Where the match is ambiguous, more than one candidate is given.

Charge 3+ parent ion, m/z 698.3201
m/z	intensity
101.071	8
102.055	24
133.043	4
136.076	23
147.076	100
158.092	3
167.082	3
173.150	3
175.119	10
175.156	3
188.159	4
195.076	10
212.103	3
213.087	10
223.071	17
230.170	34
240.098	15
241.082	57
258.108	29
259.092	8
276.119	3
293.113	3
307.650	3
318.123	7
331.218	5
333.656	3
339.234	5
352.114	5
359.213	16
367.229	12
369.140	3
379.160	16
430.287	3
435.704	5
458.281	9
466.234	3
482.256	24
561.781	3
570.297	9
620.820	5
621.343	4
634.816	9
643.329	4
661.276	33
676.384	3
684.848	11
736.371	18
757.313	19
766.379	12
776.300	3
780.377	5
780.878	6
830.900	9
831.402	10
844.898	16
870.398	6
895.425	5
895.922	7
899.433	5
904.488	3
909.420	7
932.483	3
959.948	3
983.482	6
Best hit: [TMT6plex]-HDC[Carbamidomethyl]DLLREQYEEEQ, near certain
Modified residues: a TMT 6/10/11-plex tag on the N-terminus and carbamidomethylation on C3
Molecular formula: C84[13C]4H134N23[15N]O33S
Theoretical neutral mass: 2091.9370 Da
Error: +0.7 ppm
Explained intensity: 54%
Bonds covered: 11 of 13
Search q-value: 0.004
Observed mass: 2091.938 Da
Peak annotations: 147.076 (y1), 230.170 (tag ion), 258.108 (y2-H2O), 102.055 (imm. E), 482.256 (b2), 136.076 (imm. Y), 757.313 (b4), 379.160 (b4++), 844.898 (b11++), 367.229 (b1), 570.297 (b7++), 634.816 (b8++), 259.092 (y2-NH3), 101.071 (imm. Q), 909.420 (b12++), 780.878 (b10++ isotope), 870.398 (b5), 983.482 (b6), 780.377 (b10++), 435.704 (b5++), 339.234 (a1), 133.043 (imm. C(cam)), 561.781 (b7-NH3++), 276.119 (y2), 293.113 (int(YE))

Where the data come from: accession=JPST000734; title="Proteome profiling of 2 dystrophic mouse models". Species sampled: Mus musculus. The sample: strain: C57BL/6 background; material: tibialis anterior muscle; health: mixed: healthy and Duchenne muscular dystrophy models; time: 16 weeks of age; multiplexed genotypes: wild type, mdx, mdx52 (3 mice each); fraction: IEF fraction 20. Digest: trypsin. Instrument = Q Exactive; fragmentation = HCD.